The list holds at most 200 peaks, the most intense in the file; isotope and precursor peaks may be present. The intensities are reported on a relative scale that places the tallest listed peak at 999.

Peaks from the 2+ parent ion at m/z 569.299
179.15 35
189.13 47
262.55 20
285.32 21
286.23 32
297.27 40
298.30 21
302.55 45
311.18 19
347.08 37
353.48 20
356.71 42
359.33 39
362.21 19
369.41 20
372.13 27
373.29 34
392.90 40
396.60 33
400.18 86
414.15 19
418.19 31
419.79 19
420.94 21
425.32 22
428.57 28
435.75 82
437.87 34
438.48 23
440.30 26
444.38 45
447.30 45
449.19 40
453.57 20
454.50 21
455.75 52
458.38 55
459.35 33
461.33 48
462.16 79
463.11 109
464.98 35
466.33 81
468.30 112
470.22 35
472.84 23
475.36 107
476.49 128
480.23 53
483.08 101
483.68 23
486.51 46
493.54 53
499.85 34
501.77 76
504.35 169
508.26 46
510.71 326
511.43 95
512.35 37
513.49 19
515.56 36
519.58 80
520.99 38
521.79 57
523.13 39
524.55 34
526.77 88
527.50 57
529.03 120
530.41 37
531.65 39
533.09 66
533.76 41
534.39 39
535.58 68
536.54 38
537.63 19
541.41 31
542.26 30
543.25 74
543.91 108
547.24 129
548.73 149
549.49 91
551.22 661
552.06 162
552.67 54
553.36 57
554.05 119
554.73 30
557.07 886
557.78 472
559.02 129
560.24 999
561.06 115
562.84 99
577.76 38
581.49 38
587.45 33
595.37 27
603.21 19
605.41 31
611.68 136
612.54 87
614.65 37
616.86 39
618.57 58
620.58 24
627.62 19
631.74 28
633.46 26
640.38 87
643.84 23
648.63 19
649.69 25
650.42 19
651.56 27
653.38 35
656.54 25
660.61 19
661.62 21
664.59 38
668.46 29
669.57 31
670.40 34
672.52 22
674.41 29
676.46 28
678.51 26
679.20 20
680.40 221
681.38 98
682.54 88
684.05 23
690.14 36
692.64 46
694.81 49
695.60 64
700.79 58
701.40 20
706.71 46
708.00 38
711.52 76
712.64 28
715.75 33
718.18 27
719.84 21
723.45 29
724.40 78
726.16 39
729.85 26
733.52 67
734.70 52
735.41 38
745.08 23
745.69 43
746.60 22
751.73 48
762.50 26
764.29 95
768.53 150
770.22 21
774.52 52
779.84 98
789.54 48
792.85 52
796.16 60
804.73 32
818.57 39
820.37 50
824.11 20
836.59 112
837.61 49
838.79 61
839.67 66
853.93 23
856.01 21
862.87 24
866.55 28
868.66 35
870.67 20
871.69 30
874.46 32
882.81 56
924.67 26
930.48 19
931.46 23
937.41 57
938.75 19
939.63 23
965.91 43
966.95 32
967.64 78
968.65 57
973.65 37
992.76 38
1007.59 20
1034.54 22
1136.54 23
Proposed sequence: STIGVEFQTR (confidence 95%)
Elemental formula: C49H80N14O17
Calculated monoisotopic mass: 1136.5826 Da
Matched intensity: 20%
Precursor neutral mass: 1136.583 Da
Fragment ions:
y4 551.22
y5 680.40
y7 836.59
y8^2+ 475.36
b2 189.13
b4 359.33
b5 458.38
precursor-H2O^2+ 560.24
y4 M+1 552.06
y5 M+1 681.38
y7 M+1 837.61

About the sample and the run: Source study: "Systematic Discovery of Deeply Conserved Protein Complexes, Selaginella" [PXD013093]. Sample source (organism): Selaginella moellendorffii. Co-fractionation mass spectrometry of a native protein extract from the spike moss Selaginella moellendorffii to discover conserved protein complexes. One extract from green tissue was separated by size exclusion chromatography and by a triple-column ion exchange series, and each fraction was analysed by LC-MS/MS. Sample conditions: run type: fraction series; material: green tissue; extract: native protein extract, size exclusion chromatography; fraction: SEC fraction 33. Enzymatic digestion was performed using trypsin. Data were collected on Orbitrap Fusion Lumos. Fragments were measured at unit resolution, so match them within 0.5 m/z.